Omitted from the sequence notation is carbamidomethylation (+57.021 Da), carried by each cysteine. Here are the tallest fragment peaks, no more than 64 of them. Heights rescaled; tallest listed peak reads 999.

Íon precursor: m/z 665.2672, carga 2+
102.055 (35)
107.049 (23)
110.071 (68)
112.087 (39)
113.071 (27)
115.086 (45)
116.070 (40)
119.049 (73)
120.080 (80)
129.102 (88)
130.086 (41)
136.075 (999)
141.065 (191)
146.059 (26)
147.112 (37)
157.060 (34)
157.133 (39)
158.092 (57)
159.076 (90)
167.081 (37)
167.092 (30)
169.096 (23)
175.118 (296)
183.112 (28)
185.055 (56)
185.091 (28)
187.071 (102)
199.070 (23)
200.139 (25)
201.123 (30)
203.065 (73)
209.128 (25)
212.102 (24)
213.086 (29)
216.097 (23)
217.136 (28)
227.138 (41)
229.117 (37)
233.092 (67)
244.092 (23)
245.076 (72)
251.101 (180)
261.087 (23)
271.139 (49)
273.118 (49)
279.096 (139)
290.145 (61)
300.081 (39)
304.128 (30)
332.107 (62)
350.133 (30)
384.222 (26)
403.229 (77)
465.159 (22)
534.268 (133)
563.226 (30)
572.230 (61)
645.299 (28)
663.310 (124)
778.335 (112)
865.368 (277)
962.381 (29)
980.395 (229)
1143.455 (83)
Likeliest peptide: ADYDSDEMLDR [99%]
Mods: none; Chemical formula: C53H80N14O24S; Calculated mass: 1328.5191 Da; Precursor mass error: +0.6 ppm; Bonds covered: 9 of 10; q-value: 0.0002; Protein's organism: Brugia malayi; Order not fixed by the main ion series: A1-D2
Fragment ions: imm(Y) (136.075), y(1) (175.118), y(7) (865.368), y(8) (980.395), internal DY-CO (251.101), internal DY (279.096), y(4) (534.268), y(5) (663.310), y(6) (778.335), b(2) (187.071), a(2) (159.076), y(9) (1143.455), y(3) (403.229), internal DS (203.065), internal DE (245.076), internal SDE (332.107), y(2) (290.145), y(9) 2+ (572.230), y(1)-NH3 (158.092), internal DS-H2O (185.055), y(2)-NH3 (273.118), imm(R-NH3) (112.087), internal LD (229.117), imm(E) (102.055), b(3) (350.133), internal LD-CO (201.123), y(9)-H2O 2+ (563.226), y(8)-H2O (962.381), y(5)-H2O (645.299), internal EM (261.087), b(4) (465.159)

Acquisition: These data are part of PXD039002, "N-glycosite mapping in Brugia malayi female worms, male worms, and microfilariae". The material is from Brugia malayi. Proteolysis: trypsin. The measurements used Q Exactive as the mass spectrometer and HCD for fragmentation.